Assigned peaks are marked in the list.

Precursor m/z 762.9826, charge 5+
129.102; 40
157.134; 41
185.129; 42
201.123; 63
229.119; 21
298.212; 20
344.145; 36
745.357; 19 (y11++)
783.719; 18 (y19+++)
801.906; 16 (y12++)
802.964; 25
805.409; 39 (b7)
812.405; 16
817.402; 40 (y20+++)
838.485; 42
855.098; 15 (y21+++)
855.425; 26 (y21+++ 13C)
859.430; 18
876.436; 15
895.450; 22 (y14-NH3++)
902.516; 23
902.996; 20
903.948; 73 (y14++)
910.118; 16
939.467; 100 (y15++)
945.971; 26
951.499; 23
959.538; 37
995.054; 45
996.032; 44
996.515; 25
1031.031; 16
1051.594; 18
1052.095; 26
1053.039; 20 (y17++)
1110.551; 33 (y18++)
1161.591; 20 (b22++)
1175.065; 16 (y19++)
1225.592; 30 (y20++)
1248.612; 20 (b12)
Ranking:
* KYPTVSEIGDSAITEDNLAGFLHEYMYRHGQLR (90%)
Formula: C169H256N46O53S | Precursor mass error: +7.7 ppm | Matched intensity: 42% | Protein: Uncharacterized protein (Amuc_2112, B2UPP3) | Stretches of unproven order: K1-E7, I8-A12, N17-L18, G20-F21, H23-R33

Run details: The sample is from Akkermansia muciniphila ATCC BAA-835. Experimental condition: strain: MucT (ATCC BAA-835); material: cells; medium: basal medium; treatment: vehicle control; time: 12 h. For digestion, trypsin was used. Instrument used: Orbitrap Exploris 480. Fragmentation used: HCD.